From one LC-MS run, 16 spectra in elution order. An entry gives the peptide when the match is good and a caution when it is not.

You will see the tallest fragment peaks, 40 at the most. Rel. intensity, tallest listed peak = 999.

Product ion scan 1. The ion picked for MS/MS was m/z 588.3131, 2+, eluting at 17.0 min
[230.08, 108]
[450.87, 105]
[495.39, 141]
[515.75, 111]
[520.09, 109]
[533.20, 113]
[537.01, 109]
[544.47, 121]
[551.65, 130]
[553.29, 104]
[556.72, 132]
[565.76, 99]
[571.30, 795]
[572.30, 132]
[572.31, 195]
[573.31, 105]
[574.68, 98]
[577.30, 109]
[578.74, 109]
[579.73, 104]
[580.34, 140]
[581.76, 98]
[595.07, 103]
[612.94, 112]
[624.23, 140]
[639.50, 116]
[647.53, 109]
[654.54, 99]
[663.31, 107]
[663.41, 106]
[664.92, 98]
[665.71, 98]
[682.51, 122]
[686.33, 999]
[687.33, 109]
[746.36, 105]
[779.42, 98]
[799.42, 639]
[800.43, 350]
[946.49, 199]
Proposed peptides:
#1 GATFLDPK[+114.0429]GR [strong, 85%]
Precursor error: +1.9 ppm
Cleavages seen: 4 of 9
Peak labels: {"230.08": "b3", "553.29": "y4-H2O", "571.30": "y4", "572.30": "y4 13C", "577.30": "a6", "686.33": "y5", "687.33": "y5 13C", "799.42": "y6", "800.43": "y6 13C", "946.49": "y7"}

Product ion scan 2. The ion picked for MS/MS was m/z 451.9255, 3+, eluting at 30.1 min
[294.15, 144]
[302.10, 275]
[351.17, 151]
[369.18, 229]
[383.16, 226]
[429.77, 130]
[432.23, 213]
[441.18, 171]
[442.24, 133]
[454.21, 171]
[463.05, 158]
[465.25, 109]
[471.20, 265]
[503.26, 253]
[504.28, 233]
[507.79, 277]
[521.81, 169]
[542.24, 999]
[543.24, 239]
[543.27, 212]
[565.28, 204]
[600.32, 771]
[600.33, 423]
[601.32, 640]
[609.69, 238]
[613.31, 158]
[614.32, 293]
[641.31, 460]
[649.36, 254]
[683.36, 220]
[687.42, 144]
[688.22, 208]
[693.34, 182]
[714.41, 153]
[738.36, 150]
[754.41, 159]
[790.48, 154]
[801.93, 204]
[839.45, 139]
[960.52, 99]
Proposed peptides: unidentified

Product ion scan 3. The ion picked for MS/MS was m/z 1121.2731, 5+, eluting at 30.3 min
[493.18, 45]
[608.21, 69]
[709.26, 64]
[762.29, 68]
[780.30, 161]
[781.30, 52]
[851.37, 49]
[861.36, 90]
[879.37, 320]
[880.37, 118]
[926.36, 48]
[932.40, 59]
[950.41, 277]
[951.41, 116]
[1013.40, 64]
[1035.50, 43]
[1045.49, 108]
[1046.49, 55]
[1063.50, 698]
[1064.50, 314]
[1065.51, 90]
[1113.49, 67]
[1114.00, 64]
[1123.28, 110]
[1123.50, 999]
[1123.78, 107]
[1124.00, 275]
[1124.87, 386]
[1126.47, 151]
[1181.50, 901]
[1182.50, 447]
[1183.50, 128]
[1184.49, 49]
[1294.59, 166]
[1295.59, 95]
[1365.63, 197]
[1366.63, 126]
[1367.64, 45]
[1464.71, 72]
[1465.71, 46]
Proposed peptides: not identified

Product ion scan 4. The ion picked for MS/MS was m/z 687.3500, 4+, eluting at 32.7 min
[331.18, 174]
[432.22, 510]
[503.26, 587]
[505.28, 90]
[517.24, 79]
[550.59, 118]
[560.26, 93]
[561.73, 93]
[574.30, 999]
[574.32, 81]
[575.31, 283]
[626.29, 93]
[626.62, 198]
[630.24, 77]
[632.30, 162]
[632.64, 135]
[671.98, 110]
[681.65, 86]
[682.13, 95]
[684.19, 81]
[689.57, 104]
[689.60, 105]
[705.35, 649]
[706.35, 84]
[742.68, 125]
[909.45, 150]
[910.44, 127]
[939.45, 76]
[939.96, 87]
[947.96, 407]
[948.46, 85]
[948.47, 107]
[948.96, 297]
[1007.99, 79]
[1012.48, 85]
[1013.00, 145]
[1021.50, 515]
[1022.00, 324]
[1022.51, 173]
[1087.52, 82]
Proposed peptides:
#1 EGGETMKLVVTRHEQAAGFMAATVGR [strong, 90%]
Precursor error: +0.7 ppm
Cleavages seen: 8 of 25
Peak labels: {"331.18": "y3", "432.22": "y4", "503.26": "y5", "574.30": "y6", "632.30": "b18+++", "681.65": "b19+++", "705.35": "y7", "706.35": "y7 13C", "909.45": "y9", "947.96": "b18++", "1007.99": "y19++", "1012.48": "b19-H2O++", "1021.50": "b19++", "1087.52": "b20++"}

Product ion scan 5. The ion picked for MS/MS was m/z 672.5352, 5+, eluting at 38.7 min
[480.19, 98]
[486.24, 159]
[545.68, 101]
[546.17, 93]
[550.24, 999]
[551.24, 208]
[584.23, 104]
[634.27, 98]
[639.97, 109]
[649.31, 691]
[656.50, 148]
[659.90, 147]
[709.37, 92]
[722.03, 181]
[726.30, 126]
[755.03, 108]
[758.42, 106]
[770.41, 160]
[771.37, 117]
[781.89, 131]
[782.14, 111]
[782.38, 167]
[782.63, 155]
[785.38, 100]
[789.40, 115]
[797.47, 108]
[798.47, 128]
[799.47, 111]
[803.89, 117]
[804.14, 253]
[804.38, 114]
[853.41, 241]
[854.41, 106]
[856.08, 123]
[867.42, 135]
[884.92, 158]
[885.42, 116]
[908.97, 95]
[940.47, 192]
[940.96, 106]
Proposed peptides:
#1 M[+15.9949]SGGDHLHSGTVVGKLEGEREVTLGFVDLM[+15.9949]R [strong, 90%]
Precursor error: -1.5 ppm
Cleavages seen: 4 of 30
Peak labels: {"550.24": "y4", "551.24": "y4 13C", "649.31": "y5", "853.41": "y7", "854.41": "y7 13C", "940.47": "y16++"}

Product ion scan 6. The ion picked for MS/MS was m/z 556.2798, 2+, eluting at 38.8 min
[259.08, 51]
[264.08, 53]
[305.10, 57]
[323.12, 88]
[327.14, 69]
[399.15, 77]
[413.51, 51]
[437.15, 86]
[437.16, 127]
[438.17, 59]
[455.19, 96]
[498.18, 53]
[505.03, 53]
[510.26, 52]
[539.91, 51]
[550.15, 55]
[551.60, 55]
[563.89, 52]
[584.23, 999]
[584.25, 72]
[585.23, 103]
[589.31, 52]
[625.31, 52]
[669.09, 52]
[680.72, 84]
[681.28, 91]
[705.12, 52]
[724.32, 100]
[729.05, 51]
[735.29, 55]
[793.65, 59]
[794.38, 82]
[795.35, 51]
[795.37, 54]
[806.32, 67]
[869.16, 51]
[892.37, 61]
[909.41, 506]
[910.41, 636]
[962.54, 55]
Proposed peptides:
#1 NAHNFPLDLA [strong, 85%]
Precursor error: -0.7 ppm
Cleavages seen: 6 of 9
Peak labels: {"305.10": "b3-H2O", "323.12": "b3", "437.16": "b4", "510.26": "y5-H2O", "584.23": "b5", "681.28": "b6", "794.38": "b7", "795.35": "b7 13C", "892.37": "b8-NH3", "909.41": "b8"}

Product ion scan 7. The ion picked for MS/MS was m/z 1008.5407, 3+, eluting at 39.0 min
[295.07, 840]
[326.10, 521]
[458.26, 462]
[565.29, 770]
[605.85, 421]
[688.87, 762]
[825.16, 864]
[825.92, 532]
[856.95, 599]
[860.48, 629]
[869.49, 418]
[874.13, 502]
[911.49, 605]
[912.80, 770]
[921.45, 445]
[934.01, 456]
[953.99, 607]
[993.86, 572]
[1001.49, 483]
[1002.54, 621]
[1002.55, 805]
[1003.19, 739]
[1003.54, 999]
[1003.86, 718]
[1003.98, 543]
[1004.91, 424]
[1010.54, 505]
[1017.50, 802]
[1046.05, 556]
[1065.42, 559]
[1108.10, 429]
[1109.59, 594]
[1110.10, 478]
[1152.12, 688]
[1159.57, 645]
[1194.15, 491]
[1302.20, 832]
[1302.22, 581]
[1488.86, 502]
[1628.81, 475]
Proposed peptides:
#1 MYILVWKKGQQIKTFHTLDEAAQFK [moderate, 80%]
Peak labels: {"295.07": "b2", "825.16": "y14++", "921.45": "y8", "1001.49": "b16++", "1002.55": "p-H2O+++", "1046.05": "y18++", "1109.59": "y19++", "1159.57": "y10", "1302.20": "b22++", "1488.86": "b12"}

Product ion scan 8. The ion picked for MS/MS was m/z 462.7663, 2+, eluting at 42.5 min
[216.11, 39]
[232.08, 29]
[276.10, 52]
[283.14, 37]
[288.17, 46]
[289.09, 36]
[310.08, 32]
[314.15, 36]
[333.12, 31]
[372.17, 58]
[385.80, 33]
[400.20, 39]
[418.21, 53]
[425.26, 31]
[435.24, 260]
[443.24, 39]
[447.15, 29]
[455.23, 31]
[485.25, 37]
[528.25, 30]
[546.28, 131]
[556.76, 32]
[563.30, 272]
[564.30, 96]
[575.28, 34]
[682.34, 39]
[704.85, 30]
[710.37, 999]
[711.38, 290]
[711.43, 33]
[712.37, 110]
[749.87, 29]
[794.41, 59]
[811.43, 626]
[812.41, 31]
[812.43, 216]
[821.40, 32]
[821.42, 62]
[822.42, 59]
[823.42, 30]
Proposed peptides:
#1 LTFQFLR [strong, 95%]
Precursor error: -5.2 ppm
Cleavages seen: 5 of 6
Peak labels: {"288.17": "y2", "418.21": "y3-NH3", "435.24": "y3", "546.28": "y4-NH3", "563.30": "y4", "564.30": "y4 13C", "710.37": "y5", "711.38": "y5 13C", "794.41": "y6-NH3", "811.43": "y6", "812.41": "y6 13C"}

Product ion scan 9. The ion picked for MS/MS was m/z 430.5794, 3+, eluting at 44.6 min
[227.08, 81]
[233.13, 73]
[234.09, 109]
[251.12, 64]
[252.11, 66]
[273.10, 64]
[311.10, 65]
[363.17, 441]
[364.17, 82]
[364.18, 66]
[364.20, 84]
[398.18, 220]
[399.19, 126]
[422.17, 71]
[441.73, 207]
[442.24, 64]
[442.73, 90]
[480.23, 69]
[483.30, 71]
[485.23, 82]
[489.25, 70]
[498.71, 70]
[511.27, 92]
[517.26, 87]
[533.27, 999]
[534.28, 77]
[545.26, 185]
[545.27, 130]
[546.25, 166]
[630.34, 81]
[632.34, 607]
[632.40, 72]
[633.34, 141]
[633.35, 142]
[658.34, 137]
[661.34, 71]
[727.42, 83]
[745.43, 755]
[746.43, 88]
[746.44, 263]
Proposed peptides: not identified

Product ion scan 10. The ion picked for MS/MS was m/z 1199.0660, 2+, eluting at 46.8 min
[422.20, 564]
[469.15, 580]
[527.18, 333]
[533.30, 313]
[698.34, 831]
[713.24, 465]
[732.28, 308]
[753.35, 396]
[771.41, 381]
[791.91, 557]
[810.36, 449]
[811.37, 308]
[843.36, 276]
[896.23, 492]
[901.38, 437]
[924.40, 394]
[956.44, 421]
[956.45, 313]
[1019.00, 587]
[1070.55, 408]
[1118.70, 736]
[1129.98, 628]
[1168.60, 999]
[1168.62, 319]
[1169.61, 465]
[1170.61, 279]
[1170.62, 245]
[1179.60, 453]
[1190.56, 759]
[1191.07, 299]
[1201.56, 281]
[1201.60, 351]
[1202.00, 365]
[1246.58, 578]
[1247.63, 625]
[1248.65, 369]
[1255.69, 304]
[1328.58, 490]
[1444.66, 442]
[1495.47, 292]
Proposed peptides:
#1 AAAQGNGC[+57.0215]ILLVSMSNPM[+15.9949]YDIR [strong, 85%]
Precursor error: -4.7 ppm
Cleavages seen: 7 of 21
Peak labels: {"713.24": "y5 or b8-NH3", "810.36": "y6", "843.36": "b9", "924.40": "y7", "956.44": "b10", "1168.60": "b12", "1255.69": "b13", "1328.58": "y11"}

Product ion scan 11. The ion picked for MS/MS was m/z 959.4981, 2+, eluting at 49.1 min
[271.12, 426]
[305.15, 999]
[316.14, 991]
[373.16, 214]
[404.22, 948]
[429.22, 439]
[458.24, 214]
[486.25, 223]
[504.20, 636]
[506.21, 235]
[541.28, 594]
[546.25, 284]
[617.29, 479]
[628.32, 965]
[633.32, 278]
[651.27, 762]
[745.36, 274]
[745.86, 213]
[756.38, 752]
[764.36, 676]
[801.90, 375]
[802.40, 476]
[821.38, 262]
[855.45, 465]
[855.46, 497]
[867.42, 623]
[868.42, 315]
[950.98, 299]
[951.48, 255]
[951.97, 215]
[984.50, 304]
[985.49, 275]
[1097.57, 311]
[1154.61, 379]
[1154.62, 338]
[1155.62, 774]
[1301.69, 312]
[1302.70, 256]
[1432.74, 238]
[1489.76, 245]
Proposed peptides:
#1 LAMIGMFGLEVQSHVTGK [very strong, 99%]
Precursor error: -1.9 ppm
Cleavages seen: 14 of 17
Peak labels: {"305.15": "y3", "316.14": "b3", "404.22": "y4", "429.22": "b4", "458.24": "a5", "486.25": "b5", "541.28": "y5", "617.29": "b6", "628.32": "y6", "651.27": "y12++", "745.36": "y14++", "756.38": "y7", "764.36": "b7", "802.40": "y15++", "821.38": "b8", "855.46": "y8", "867.42": "y16++", "951.48": "p-NH3++", "984.50": "y9", "1097.57": "y10", "1154.61": "y11", "1301.69": "y12", "1302.70": "y12 13C", "1432.74": "y13", "1489.76": "y14"}

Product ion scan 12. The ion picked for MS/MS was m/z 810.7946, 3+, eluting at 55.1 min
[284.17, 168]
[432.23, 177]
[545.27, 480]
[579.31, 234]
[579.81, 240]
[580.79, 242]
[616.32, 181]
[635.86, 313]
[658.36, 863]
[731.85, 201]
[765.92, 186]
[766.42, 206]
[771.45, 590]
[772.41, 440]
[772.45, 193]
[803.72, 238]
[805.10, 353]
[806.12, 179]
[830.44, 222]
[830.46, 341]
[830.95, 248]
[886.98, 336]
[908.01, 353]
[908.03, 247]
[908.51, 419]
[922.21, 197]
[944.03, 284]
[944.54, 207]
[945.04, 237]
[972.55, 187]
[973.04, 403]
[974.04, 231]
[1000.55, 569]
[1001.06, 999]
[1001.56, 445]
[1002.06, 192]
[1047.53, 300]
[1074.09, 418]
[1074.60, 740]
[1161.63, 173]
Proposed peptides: no reliable match

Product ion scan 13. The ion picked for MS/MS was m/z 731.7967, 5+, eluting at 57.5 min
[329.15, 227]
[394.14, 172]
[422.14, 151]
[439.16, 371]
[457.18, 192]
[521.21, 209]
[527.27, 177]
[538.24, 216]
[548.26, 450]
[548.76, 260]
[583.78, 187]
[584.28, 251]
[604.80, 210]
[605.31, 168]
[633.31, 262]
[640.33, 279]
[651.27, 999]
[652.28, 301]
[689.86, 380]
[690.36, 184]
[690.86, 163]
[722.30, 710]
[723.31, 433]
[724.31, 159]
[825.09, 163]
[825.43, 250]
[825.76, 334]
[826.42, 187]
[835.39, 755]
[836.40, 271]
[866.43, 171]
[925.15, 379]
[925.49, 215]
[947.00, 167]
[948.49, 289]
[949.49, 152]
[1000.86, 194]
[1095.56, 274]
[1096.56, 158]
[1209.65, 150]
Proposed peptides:
#1 GGLNNVTGGLWLTDVAHHHLALAVLFILAGHM[+15.9949]YK [strong, 90%]
Precursor error: +4.9 ppm
Cleavages seen: 11 of 33
Peak labels: {"439.16": "y3-H2O or b5-NH3", "457.18": "y3", "527.27": "a6", "538.24": "b6-NH3", "548.26": "y9++", "604.80": "y10++", "651.27": "y5", "652.28": "y5 13C", "689.86": "y12++", "722.30": "y6", "723.31": "y6 13C", "825.43": "y22+++", "835.39": "y7", "836.40": "y7 13C", "866.43": "b10-NH3", "925.15": "y24+++", "948.49": "y8", "949.49": "y8 13C", "1000.86": "y27+++", "1095.56": "y9", "1096.56": "y9 13C"}

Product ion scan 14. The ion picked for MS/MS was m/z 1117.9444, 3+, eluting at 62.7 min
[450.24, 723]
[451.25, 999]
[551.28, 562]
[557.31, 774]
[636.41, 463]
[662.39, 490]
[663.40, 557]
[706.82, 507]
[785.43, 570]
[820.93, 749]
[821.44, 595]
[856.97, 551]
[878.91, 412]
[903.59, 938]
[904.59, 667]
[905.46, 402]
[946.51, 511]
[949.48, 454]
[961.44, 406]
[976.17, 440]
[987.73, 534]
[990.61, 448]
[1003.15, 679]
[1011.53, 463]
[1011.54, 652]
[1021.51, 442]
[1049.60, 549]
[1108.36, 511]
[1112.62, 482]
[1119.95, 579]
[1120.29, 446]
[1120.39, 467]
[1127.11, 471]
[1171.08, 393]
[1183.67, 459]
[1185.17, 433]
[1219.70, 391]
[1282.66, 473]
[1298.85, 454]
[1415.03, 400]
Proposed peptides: not identified

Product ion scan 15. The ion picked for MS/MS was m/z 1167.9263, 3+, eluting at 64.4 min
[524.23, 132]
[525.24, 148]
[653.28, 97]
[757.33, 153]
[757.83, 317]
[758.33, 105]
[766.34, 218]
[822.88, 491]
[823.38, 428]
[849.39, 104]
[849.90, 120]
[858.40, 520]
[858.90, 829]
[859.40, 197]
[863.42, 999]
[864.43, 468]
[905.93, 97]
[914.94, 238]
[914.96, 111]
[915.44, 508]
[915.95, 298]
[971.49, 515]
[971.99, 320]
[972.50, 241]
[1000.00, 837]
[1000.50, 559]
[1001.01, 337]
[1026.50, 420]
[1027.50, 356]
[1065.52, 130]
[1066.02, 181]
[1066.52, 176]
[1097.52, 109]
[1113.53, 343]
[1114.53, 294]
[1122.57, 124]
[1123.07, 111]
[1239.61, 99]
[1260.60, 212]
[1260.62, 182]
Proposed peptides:
#1 QFGPGPNGEVIGFTELALIGMLFSYPLEYWR [weak, 60%]
Peak labels: {"524.23": "y3", "653.28": "y4", "766.34": "y5", "822.88": "b16++", "858.40": "b17++", "863.42": "y6", "864.43": "y6 13C", "914.94": "b18++", "971.49": "b19++", "1000.00": "b20++", "1026.50": "y7", "1065.52": "b21++", "1113.53": "y8", "1114.53": "y8 13C", "1260.60": "y9"}

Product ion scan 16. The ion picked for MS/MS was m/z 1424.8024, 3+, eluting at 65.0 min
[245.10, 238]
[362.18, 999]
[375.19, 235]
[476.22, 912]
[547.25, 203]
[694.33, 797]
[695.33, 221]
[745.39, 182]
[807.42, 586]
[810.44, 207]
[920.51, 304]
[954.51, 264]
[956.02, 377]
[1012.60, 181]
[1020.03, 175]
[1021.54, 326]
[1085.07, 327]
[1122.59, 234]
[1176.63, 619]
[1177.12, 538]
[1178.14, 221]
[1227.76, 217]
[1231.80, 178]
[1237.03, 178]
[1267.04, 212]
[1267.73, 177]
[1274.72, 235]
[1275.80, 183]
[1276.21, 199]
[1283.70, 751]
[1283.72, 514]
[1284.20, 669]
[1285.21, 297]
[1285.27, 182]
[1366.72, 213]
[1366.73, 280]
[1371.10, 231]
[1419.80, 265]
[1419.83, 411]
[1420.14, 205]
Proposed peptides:
#1 [-17.0265]-QPEAEGKIRGTLLLSLAFMEALTIYGLVVALAIIFANPFV [strong, 90%]
Precursor error: +4.0 ppm
Cleavages seen: 13 of 39
Peak labels: {"362.18": "y3", "476.22": "y4", "547.25": "y5", "694.33": "y6", "745.39": "b14++", "807.42": "y7", "920.51": "y8", "954.51": "b18++", "1020.03": "b19++", "1021.54": "a10", "1085.07": "b20++", "1122.59": "a11", "1176.63": "b22++", "1274.72": "y12", "1275.80": "y12 13C", "1283.70": "b24++"}

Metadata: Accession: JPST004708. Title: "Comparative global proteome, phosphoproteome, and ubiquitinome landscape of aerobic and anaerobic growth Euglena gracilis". Sample species: Euglena gracilis. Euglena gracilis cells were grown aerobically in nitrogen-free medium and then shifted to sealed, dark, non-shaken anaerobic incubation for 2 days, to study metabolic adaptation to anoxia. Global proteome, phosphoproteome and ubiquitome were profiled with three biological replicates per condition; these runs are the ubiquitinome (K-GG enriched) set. The protease used was trypsin. Fragment m/z values are accurate only to about 0.5.